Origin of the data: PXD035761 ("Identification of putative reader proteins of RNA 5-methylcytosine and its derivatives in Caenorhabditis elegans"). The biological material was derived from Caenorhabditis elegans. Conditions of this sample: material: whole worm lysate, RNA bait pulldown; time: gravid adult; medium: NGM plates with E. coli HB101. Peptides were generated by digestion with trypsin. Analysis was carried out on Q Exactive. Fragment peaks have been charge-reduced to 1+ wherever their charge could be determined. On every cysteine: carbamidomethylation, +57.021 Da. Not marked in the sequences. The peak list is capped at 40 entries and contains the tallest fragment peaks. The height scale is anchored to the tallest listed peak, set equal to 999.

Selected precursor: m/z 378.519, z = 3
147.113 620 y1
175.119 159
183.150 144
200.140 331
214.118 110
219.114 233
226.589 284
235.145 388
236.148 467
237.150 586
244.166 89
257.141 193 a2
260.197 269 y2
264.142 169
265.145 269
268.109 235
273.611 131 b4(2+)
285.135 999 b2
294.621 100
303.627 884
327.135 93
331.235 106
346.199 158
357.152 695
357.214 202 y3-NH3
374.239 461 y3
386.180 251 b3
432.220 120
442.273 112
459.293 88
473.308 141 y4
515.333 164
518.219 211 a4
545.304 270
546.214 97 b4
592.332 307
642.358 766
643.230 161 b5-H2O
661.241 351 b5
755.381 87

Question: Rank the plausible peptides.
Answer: FHTCDVNLK (99%)

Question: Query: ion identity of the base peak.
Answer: m/z 285.135: b2, the first 2 residues (FH), charge 1+.

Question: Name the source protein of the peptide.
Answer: Chromodomain-helicase-DNA-binding protein 1 (chd-1, O17909), residues 1107 to 1115.